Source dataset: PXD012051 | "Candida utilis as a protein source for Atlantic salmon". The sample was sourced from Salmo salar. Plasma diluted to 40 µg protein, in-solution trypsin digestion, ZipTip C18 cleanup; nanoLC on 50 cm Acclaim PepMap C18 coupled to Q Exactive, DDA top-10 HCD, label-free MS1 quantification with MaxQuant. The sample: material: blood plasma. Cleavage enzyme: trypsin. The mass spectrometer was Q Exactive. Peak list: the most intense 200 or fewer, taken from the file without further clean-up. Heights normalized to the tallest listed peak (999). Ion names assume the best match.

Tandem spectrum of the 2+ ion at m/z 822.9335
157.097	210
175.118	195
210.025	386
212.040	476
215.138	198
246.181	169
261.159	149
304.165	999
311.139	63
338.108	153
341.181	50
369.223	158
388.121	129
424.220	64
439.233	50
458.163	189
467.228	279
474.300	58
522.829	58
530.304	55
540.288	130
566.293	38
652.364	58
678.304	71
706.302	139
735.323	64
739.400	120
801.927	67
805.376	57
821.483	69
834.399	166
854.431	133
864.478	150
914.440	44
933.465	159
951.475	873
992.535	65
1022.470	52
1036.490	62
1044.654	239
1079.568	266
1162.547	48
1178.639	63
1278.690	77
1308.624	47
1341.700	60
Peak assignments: 157.097 is b1, 246.181 is y2, 304.165 is b2, 311.139 is internal FY, 341.181 is internal KPD, 439.233 is a3, 467.228 is b3, 540.288 is y10^2+, 566.293 is b4, 652.364 is y6, 739.400 is y7, 933.465 is y9-H2O, 951.475 is y9, 1079.568 is y10, 1178.639 is y11, 1341.700 is y12
Match: (carb)-LFYVKPDSYSGVVK 0.90
Molecular formula: C78H117N17O22
Calculated mass: 1643.8559 Da
Cleavages seen: 8 of 13
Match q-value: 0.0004
Taxon: Salmo salar
Measured neutral mass: 1643.852 Da
Order not fixed by the main ion series: P6-D7, Y9-V12, V13-K14